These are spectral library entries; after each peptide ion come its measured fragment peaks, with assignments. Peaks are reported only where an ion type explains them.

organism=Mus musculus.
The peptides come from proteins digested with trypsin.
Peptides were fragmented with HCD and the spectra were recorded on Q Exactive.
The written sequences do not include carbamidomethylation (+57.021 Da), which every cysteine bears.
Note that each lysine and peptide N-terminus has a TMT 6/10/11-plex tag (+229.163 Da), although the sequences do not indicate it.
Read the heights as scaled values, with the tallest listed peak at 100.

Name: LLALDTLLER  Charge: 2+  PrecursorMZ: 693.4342
102.055,3 [imm(E)]
112.087,3 [imm(R-NH3)]
158.093,9 [y(1)-NH3]
175.119,46 [y(1)]
215.140,6 [TL internal]
227.176,2 [LL internal]
230.171,100 [tag ion]
243.135,3 [LE internal]
287.135,2 [y(2)-NH3]
304.161,3 [y(2)]
312.156,2 [LDT-H2O internal]
315.259,20 [a(1)]
330.166,2 [LDT internal]
343.254,38 [b(1)]
400.220,6 [y(3)-NH3]
428.343,2 [a(2)]
456.339,26 [b(2)]
527.376,22 [b(3)]
614.347,2 [y(5)-NH3]
631.378,43 [y(5)]
640.460,7 [b(4)]
746.399,2 [y(6)]
755.487,30 [b(5)]
838.522,8 [b(6)-H2O]
856.534,17 [b(6)]
859.490,2 [y(7)]
930.525,7 [y(8)]
951.607,3 [b(7)-H2O]
1043.609,12 [y(9)]
Reliability: very strong, 99%

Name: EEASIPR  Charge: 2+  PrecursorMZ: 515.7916
102.056,11 [imm(E)]
112.087,15 [imm(R-NH3)]
158.093,26 [y(1)-NH3]
175.119,50 [y(1)]
230.171,51 [tag ion]
255.145,74 [y(2)-NH3]
272.172,36 [y(2)]
331.219,15 [a(1)]
359.213,22 [b(1)]
385.256,3 [y(3)]
460.263,9 [a(2)]
472.291,7 [y(4)]
488.256,36 [b(2)]
506.786,7 [parent-H2O²⁺]
531.299,3 [a(3)]
543.326,23 [y(5)]
559.293,32 [b(3)]
618.330,15 [a(4)]
628.315,34 [b(4)-H2O]
646.325,100 [b(4)]
672.369,18 [y(6)]
731.415,8 [a(5)]
741.398,13 [b(5)-H2O]
759.410,14 [b(5)]
Reliability: very strong, 99%

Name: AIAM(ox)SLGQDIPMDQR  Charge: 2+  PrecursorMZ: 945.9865
101.071,2 [imm(Q)]
112.087,3 [imm(R-NH3)]
157.108,3 [y(1)-H2O]
158.093,7 [y(1)-NH3]
175.119,18 [y(1)]
185.130,1 [IA internal]
230.170,85 [tag ion]
244.093,3 [QD internal]
273.213,25 [a(1)]
285.167,6 [y(2)-H2O]
286.151,13 [y(2)-NH3]
301.115,2 [GQD internal]
301.207,50 [b(1)]
303.178,100 [y(2)]
344.128,2 [PMD internal]
386.296,18 [a(2)]
414.291,25 [b(2)]
485.329,20 [b(3)]
568.365,11 [b(4)-CH4SO]
629.270,7 [y(5)-NH3]
632.358,2 [b(4)]
646.298,13 [y(5)]
655.397,11 [b(5)-CH4SO]
719.393,2 [b(5)]
759.379,23 [y(6)]
768.484,3 [b(6)-CH4SO]
825.503,2 [b(7)-CH4SO]
953.559,2 [b(8)-CH4SO]
1059.494,2 [y(9)]
1068.588,16 [b(9)-CH4SO]
1342.641,2 [y(12)-CH4SO]
Reliability: very strong, 99%

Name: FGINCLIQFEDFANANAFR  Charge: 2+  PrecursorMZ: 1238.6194
112.087,2 [imm(R-NH3)]
120.081,28 [imm(F)]
157.109,1 [y(1)-H2O]
158.092,10 [y(1)-NH3]
175.119,19 [y(1)]
186.087,8 [AN internal]
230.171,100 [tag ion]
235.108,1 [DF-CO internal]
242.150,2 [IQ internal]
245.077,1 [ED internal]
257.125,5 [ANA internal]
263.103,1 [DF internal]
275.081,2 [NC internal]
277.119,2 [FE internal]
305.161,5 [y(2)-NH3]
322.187,3 [y(2)]
333.157,2 [FAN internal]
349.244,21 [a(1)]
371.169,2 [ANAN internal]
374.135,1 [FED-H2O internal]
376.198,2 [y(3)-NH3]
377.239,32 [b(1)]
388.165,4 [INC internal]
392.144,2 [FED internal]
393.226,5 [y(3)]
404.193,2 [FANA internal]
406.266,6 [a(2)]
434.261,49 [b(2)]
490.242,5 [y(4)-NH3]
507.270,4 [y(4)]
519.350,23 [a(3)]
520.204,1 [QFED internal]
547.345,18 [b(3)]
578.305,4 [y(5)]
633.393,3 [a(4)]
661.388,21 [b(4)]
675.320,4 [y(6)-NH3]
692.346,1 [y(6)]
763.386,2 [y(7)]
793.423,19 [a(5)]
821.419,19 [b(5)]
893.430,3 [y(8)-NH3]
906.510,12 [a(6)]
910.453,41 [y(8)]
934.503,23 [b(6)]
1019.591,5 [a(7)]
1025.476,6 [y(9)]
1047.589,16 [b(7)]
1154.526,1 [y(10)]
1175.645,6 [b(8)]
1301.585,5 [y(11)]
1322.714,1 [b(9)]
1411.639,2 [y(12)-H2O]
1412.624,6 [y(12)-NH3]
1429.646,2 [y(12)]
1542.734,4 [y(13)]
1543.733,4 [y(13) isotope]
1929.889,3 [y(16)]
Reliability: very strong, 99%

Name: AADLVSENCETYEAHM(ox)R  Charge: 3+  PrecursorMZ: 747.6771
102.056,9 [imm(E)]
110.072,12 [imm(H)]
133.043,7 [imm(C(cam))]
136.076,12 [imm(Y)]
158.092,2 [y(1)-NH3]
175.119,15 [y(1)]
230.171,24 [tag ion]
258.157,12 [y(2)-CH4SO]
273.213,4 [a(1)]
301.208,9 [b(1)]
313.115,3 [SEN-H2O internal]
322.155,4 [y(2)]
331.125,3 [SEN internal]
344.250,3 [a(2)]
372.245,8 [b(2)]
373.118,2 [CET-H2O internal]
391.129,2 [CET internal]
395.216,10 [y(3)-CH4SO]
404.124,2 [ENC internal]
459.215,3 [y(3)]
466.253,25 [y(4)-CH4SO]
487.272,100 [b(3)]
530.251,7 [y(4)]
572.360,4 [a(4)]
595.295,20 [y(5)-CH4SO]
600.356,77 [b(4)]
659.295,4 [y(5)]
671.429,6 [a(5)]
699.425,40 [b(5)]
758.360,14 [y(6)-CH4SO]
768.445,11 [b(6)-H2O]
786.455,10 [b(6)]
822.357,3 [y(6)]
859.407,19 [y(7)-CH4SO]
897.491,4 [b(7)-H2O]
915.502,6 [b(7)]
988.451,7 [y(8)-CH4SO]
1029.545,3 [b(8)]
1148.480,2 [y(9)-CH4SO]
1262.526,2 [y(10)-CH4SO]
Reliability: very strong, 99%